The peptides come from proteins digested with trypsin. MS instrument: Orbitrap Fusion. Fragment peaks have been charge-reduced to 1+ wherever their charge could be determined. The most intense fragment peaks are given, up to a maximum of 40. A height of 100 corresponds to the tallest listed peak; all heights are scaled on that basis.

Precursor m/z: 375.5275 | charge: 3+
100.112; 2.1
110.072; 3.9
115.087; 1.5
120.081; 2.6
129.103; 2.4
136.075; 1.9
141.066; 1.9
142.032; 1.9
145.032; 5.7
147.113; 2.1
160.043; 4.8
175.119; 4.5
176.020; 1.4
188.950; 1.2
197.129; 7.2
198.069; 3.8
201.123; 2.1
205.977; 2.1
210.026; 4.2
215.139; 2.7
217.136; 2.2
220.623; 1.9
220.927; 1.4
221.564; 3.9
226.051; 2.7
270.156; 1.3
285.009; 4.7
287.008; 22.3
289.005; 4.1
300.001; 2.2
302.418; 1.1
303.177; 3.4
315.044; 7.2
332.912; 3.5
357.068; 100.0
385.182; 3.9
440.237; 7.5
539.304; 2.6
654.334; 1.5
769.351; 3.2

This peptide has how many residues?
It has 9 residues.

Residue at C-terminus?
Arginine, R.

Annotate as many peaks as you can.
175.119 [y1], 303.177 [y2], 440.237 [y3], 220.623 [y3^2+], 539.304 [y4], 270.156 [y4^2+], 654.334 [y5], 769.351 [y6], 385.182 [y6^2+], 215.139 [a2], 110.072 [immonium H]

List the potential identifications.
  ELLDDVHQR: 0.99

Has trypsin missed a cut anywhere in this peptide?
There are none.

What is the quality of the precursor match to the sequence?
With a calculated m/z of 375.5280, the error comes to -1.3 ppm.

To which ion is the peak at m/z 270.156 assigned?
The peak at m/z 270.156 is y4^2+: the last 4 residues (VHQR), charge 2+.

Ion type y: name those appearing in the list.
y1, y2, y3, y4, y5 and y6.